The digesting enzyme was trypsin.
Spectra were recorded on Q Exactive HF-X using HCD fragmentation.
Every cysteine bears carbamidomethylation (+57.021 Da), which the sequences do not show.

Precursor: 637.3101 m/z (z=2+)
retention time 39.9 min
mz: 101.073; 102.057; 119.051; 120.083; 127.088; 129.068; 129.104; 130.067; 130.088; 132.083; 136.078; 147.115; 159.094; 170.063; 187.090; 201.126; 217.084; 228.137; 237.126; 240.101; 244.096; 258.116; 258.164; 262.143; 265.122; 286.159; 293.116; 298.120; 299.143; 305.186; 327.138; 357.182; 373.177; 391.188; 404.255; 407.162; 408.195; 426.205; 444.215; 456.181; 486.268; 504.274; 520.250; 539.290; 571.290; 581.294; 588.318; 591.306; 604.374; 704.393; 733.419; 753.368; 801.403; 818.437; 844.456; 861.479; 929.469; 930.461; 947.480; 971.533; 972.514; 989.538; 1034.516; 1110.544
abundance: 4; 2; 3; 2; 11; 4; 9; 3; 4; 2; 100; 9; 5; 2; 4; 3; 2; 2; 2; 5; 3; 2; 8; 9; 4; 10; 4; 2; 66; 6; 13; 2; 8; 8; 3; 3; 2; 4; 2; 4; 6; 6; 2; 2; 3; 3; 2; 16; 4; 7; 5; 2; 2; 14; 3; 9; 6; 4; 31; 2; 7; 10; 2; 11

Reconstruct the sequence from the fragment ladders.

The precursor appears at m/z 637.3101 with charge 2+; its neutral mass is 1272.606 Da.

The y series goes from the C-terminus, and its starting value is water plus a proton (19.018):
y1 147.115: +128.097 = K
y2 262.143: +115.028 = D
y3 391.188: +129.045 = E
y4 504.274: +113.086 = L/I
y5 591.306: +87.032 = S
y6 704.393: +113.087 = L/I
y7 818.437: +114.044 = N
y8 947.480: +129.043 = E
y9 1110.544: +163.064 = Y
How far from the last y ion to MH+? 163.07 = Y

Reading the b ions from the N-terminus, with a proton (1.007) as the start:
b2 327.138: +326.131 = possibly Y + Y
b3 456.181: +129.043 = E

The matching sequence is YYENLSIEDK, which has a calculated mass of 1272.587 Da. The masses do not tell L from I, so that choice is not read from the ladders.

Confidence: 99%
Labelled peaks:
- immonium Y, 136.078
- a_2, 299.143
- y_8, 947.480
- y_5, 591.306
- y_7, 818.437
- b_2, 327.138
- y_9, 1110.544
- y_2, 262.143
- y_1, 147.115
- y_1-H2O, 129.104
- y_3, 391.188
- y_3-H2O, 373.177
- y_6, 704.393
- y_4, 504.274
- y_8-H2O, 929.469
- internal YE, 293.116
- y_8-NH3, 930.461
- y_1-NH3, 130.088
- b_3, 456.181
- internal YE-CO, 265.122
- internal EN, 244.096
- internal LS, 201.126
- internal YEN, 407.162
- internal NL, 228.137
- immonium E, 102.057
- internal ENL, 357.182
- y_7-NH3, 801.403
- internal ENLS, 444.215
- internal YENL, 520.250
Apparently also in the isolation window: VWQQESLVSAK (2+, m/z 637.85): b_2 286.159, y_3 305.186, y_4 404.255, y_6 604.374, y_7 733.419, y_8 861.479, y_9 989.538